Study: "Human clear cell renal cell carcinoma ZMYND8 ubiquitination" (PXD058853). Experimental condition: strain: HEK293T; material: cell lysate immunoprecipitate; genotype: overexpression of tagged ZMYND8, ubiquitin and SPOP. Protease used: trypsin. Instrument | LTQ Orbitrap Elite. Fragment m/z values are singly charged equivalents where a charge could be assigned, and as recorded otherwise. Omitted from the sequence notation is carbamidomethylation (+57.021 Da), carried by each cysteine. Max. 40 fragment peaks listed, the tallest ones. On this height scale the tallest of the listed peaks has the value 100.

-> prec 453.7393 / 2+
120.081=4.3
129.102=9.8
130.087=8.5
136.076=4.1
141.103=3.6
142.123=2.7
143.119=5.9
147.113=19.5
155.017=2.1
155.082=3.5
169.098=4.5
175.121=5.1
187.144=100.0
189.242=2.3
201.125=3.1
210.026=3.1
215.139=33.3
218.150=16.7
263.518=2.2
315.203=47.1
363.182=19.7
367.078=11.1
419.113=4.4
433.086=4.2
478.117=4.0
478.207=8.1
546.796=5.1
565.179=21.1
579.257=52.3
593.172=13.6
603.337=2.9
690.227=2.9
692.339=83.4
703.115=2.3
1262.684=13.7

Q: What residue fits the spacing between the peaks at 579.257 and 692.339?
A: The match is leucine or isoleucine (L/I): gap 113.082, residue mass 113.084.

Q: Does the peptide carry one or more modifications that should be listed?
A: None.

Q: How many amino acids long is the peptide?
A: It has 8 residues.

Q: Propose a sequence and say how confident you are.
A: TLITDGMR [99%]

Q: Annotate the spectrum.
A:
m/z 175.121: y1
m/z 363.182: y3
m/z 478.207: y4
m/z 579.257: y5
m/z 692.339: y6
m/z 215.139: b2
m/z 187.144: a2

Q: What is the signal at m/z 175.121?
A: The ion y1 gives the peak at m/z 175.121; it corresponds to the last residue (R), charge 1+.

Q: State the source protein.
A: Cleavage and polyadenylation specificity factor subunit 1 (CPSF1, Q10570), residues 348 to 355.

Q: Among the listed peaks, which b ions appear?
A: b2.

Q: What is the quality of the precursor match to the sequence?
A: Against the calculated m/z of 453.7393, the error is 0.0 ppm.